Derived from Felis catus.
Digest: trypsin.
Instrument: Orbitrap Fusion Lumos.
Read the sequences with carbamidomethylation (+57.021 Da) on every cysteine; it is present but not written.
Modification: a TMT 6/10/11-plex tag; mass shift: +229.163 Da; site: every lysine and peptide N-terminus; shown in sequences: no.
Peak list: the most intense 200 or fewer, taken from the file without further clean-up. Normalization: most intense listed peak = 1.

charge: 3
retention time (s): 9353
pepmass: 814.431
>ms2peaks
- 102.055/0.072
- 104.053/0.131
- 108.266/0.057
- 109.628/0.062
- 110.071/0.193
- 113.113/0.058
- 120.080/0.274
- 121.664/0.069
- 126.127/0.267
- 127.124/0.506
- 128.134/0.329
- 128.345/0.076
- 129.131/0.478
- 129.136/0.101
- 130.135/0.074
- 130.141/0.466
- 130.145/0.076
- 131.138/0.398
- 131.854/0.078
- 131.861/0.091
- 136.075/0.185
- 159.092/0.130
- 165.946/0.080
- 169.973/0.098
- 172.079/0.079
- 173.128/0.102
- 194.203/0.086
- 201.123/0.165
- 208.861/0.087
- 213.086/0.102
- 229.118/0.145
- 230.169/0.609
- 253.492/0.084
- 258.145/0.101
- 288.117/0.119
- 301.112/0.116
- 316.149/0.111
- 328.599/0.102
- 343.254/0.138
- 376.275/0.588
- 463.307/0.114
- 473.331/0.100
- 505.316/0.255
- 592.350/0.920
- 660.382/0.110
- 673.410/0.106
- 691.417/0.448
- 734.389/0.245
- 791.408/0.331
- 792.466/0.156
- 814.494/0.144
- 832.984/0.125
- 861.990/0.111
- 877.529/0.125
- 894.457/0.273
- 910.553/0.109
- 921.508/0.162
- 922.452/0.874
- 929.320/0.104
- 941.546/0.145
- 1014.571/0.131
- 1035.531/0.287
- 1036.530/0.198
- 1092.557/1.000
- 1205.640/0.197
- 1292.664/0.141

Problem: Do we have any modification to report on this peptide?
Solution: The answer is no.

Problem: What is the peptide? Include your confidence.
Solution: LFEDGMLGISLDETVSEK
Certainty: 99%
Not ruled out: none

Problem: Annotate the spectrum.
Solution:
1092.557,b8
592.350,y3
922.452,b6
230.169,intact tag
376.275,y1
127.124,reporter ion
129.131,reporter ion
130.141,reporter ion
691.417,y4
131.138,reporter ion
791.408,b5
128.134,reporter ion
1035.531,b7
120.080,imm F
894.457,a6
126.127,reporter ion
505.316,y2
734.389,b4
1036.530,b7+i
1205.640,b9
201.123,int. IS
921.508,y6
792.466,y5
229.118,int. LD
1292.664,b10
343.254,b1
104.053,imm M
316.149,int. SLD
673.410,y4-H2O
173.128,int. IS-CO
258.145,int. GIS
129.136,reporter ion
130.145,reporter ion
130.135,reporter ion
102.055,imm E

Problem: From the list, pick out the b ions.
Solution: b1, b4, b5, b6, b7, b8, b9 and b10.

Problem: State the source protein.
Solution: Glycine cleavage system P protein (GLDC, A0ABI7X759), residues 461 to 478.